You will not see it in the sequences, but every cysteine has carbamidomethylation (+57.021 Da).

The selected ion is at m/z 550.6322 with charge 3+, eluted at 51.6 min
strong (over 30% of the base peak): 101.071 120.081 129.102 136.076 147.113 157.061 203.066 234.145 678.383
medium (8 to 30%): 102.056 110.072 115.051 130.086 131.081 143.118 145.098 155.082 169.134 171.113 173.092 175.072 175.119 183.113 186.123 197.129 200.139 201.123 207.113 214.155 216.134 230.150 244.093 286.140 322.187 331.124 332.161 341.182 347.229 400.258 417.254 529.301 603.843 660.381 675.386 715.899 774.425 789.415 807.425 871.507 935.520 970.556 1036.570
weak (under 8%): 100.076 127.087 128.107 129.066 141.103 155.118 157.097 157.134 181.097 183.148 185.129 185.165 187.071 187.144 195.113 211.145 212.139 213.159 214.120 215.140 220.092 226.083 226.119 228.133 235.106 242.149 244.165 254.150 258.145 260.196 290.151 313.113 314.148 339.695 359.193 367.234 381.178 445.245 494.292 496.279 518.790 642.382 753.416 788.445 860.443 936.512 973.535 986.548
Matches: {"SDQLGITKEPSFISK": "99%"}
Monoisotopic mass: 1648.8672 Da
Error: +4.6 ppm
Backbone bonds with an ion: 11 of 14
Source protein: Nuclear protein MDM1 (MDM1, Q8TC05)
Residues: 41-55
Protein's organism: Homo sapiens
Neutral mass: 1648.875 Da
What each peak is: y(1) (147.113); y(2) (234.145); y(3) (347.229); y(4) (494.292); y(6) (678.383); y(6) 2+ (339.695); y(7) (807.425); y(8) (935.520); y(9) (1036.570); y(9) 2+ (518.790); y(11) 2+ (603.843); y(12) 2+ (660.381); b(2) (203.066); b(3) (331.124); y(1)-H2O (129.102); y(1)-NH3 (130.086); y(2)-H2O (216.134); y(7)-H2O (789.415); y(13)-NH3 2+ (715.899); b(3)-H2O (313.113); a(2) (175.072); int. PSF-H2O (314.148); int. PSF (332.161); int. TKE-H2O (341.182); int. TKE (359.193); int. GITK (400.258); int. PSFI (445.245); imm. Q (101.071); imm. E (102.056); imm. F (120.081)

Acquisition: The sample was obtained from Homo sapiens. Recorded for this sample: material: purified centrosomes; extract: centrosome fraction; method: nanoLC-MS/MS, Q Exactive. Protease: trypsin. Fragmentation was carried out by HCD.